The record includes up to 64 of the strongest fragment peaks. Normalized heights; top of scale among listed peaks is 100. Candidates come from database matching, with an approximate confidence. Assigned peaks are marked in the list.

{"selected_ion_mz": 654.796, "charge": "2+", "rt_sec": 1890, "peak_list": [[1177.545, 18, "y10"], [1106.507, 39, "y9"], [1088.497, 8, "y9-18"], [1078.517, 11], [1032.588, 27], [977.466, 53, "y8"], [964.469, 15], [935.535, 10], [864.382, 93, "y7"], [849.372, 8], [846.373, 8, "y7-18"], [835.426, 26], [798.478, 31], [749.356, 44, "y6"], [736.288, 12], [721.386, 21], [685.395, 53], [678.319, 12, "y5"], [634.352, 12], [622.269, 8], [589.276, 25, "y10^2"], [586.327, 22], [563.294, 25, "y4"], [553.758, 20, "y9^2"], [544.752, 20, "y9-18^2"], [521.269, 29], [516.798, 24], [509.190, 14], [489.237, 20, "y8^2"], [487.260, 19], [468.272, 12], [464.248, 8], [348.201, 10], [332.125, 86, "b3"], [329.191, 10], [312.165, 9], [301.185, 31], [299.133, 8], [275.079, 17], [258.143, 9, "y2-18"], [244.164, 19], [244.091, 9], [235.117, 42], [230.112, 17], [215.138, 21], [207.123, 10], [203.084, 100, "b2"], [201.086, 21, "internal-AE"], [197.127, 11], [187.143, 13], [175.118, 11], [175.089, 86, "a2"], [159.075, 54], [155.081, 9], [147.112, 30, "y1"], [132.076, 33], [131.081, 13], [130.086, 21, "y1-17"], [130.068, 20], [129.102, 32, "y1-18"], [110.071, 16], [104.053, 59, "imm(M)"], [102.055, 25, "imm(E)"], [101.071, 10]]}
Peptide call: MAEIDADRMEK - 90%
Chemical formula: C52H89N15O20S2 | Cleavages seen: 8 of 10 | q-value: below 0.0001 | Protein's organism: Sparus aurata
Probably mixed in: NC(cam)PHIVVGTPGR (2+), giving 175.118 (y1), 275.079 (b2), 329.191 (y3), 487.260 (y5), 509.190 (b4), 586.327 (y6), 622.269 (b5), 685.395 (y7), 798.478 (y8), 935.535 (y9), 1032.588 (y10)

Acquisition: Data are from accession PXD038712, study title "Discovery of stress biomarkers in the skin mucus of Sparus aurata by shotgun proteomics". Species: Sparus aurata. Sample conditions: material: skin mucus; treatment: hypoxia. Enzyme: trypsin. Acquired on Q Exactive.